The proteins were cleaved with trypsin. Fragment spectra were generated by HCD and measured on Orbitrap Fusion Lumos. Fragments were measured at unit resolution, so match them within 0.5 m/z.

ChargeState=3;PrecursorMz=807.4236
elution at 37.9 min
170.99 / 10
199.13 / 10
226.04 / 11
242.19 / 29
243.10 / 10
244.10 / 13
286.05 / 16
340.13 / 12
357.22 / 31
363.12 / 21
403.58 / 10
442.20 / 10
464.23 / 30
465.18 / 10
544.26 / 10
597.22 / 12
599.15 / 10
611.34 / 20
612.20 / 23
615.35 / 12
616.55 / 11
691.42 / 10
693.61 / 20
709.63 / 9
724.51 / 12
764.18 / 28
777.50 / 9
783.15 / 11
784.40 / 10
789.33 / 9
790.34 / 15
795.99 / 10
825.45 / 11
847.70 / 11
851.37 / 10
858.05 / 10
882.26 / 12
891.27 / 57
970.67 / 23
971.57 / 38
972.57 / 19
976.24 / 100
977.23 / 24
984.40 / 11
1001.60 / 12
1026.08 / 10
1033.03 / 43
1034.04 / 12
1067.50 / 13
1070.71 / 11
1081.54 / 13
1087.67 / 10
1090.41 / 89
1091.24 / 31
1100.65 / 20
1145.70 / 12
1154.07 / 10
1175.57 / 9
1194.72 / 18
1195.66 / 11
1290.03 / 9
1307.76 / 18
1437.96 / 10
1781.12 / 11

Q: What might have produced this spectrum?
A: LQDIGLSEQEIKDNLLFTTDK
Confidence: 99%

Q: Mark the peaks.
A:
- b2, 242.19
- y2-H2O, 244.10
- b3-NH3, 340.13
- b3, 357.22
- y3 or y6²⁺, 363.12
- y4, 464.23
- y4 13C, 465.18
- y5, 611.34
- y6, 724.51
- y13²⁺, 783.15
- y14²⁺, 847.70
- y15²⁺, 891.27
- y17²⁺, 976.24
- b9, 984.40
- y18²⁺, 1033.03
- y19²⁺, 1090.41
- y20²⁺, 1154.07
- y10, 1194.72
- y10 13C, 1195.66
- y11, 1307.76

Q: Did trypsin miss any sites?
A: Missed cleavage count: 1; located after K12.

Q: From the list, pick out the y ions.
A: y4, y5, y6, y10, y11, y13, y14, y15, y17, y18, y19 and y20.

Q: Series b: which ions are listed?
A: b2, b3 and b9.

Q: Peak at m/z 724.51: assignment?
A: Identity of m/z 724.51: y6 - the last 6 residues (LFTTDK), charge 1+.